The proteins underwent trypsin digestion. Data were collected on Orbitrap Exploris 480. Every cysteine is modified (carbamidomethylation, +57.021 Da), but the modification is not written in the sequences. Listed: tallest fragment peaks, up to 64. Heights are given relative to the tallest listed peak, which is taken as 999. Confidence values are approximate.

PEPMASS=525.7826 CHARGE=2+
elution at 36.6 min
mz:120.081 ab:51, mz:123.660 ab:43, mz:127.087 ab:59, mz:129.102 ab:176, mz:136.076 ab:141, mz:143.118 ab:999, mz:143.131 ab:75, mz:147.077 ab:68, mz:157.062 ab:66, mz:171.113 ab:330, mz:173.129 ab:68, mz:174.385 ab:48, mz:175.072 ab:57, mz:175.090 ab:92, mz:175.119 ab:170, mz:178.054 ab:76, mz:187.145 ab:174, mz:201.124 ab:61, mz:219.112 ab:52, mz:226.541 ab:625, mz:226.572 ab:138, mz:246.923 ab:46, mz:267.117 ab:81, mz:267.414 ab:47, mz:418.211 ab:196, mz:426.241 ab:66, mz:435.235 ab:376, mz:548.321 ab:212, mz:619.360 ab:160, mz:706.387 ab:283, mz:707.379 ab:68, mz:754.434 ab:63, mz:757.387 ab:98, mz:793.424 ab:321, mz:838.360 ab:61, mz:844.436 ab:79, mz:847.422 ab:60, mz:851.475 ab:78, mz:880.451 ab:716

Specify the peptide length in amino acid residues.
10 amino acid residues.

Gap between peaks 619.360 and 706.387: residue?
It works out to 87.027, which fits serine (S) (residue mass 87.032).

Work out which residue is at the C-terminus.
Residue: arginine (R).

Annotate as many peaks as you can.
143.12 (a2), 880.45 (y8), 435.24 (y3), 171.11 (b2), 793.42 (y7), 706.39 (y6), 548.32 (y4), 418.21 (y3-NH3), 175.12 (y1), 619.36 (y5), 136.08 (imm(Y)), 173.13 (int IS-CO), 147.08 (int SS-CO), 157.06 (int SS-H2O), 201.12 (int IS), 175.07 (int SS)

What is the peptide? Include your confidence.
* GISSSALPYR, 0.99

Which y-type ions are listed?
y1, y3, y4, y5, y6, y7 and y8.

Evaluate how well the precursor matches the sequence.
Against the calculated m/z of 525.7826, the error is +0.1 ppm.

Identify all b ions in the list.
b2.

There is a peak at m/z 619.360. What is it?
The signal at m/z 619.360 is annotated y5: the last 5 residues (ALPYR), charge 1+.